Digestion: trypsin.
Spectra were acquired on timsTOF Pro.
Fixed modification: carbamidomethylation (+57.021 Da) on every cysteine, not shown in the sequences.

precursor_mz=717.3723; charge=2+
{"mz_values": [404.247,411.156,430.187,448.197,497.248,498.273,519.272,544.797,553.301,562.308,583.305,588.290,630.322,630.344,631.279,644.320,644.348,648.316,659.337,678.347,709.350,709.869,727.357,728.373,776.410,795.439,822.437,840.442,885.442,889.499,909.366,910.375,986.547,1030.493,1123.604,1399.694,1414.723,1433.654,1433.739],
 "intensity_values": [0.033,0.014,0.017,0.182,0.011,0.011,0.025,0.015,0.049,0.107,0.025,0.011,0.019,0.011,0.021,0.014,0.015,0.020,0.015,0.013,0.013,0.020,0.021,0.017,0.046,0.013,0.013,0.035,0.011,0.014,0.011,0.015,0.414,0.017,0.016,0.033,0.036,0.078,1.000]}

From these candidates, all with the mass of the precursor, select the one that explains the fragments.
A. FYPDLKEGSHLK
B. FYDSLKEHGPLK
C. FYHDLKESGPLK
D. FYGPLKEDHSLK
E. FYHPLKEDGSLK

Answer: E

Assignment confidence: firm
Fragment annotation: 404.247 is y4, 430.187 is b3-H2O, 448.197 is b3, 519.272 is y5, 553.301 is y10-H2O²⁺, 562.308 is y10²⁺, 583.305 is PLKED internal, 631.279 is y6-NH3, 644.320 is b11²⁺, 648.316 is y6, 776.410 is y7, 889.499 is y8, 986.547 is y9, 1030.493 is b8, 1123.604 is y10, 1433.739 is p